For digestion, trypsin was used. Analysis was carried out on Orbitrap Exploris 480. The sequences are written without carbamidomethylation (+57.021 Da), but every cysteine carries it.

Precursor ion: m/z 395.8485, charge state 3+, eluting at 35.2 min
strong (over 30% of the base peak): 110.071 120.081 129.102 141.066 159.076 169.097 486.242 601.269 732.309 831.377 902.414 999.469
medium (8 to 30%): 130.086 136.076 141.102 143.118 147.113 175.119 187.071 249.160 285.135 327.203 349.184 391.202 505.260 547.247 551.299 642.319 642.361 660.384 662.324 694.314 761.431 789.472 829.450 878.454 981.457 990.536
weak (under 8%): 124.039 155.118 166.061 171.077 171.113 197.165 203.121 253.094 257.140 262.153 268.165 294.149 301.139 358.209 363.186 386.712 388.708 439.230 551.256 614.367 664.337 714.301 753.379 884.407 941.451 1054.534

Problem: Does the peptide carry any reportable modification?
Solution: No modifications to list.

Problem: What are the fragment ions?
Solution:
175.12 y1
262.15 y2
349.18 y3
486.24 y4
601.27 y5
301.14 y5++
732.31 y6
831.38 y7
902.41 y8
999.47 y9
187.07 b2
714.30 y6-H2O
884.41 y8-H2O
981.46 y9-H2O
159.08 a2
141.10 PA-CO internal
143.12 AV-CO internal
169.10 PA internal
171.11 AV internal
253.09 DH internal
268.17 PAV internal
110.07 imm. H

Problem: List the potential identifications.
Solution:
* GEPAVMDHSSR: firm, 99%

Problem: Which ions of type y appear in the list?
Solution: y1, y2, y3, y4, y5, y6, y7, y8 and y9.

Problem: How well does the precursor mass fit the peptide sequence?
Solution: The m/z should be 395.8488 in theory, so the error is -0.6 ppm.

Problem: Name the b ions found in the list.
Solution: b2.

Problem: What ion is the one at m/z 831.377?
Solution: The ion observed at m/z 831.377 is y7. It represents the last 7 residues (VMDHSSR), charge 1+.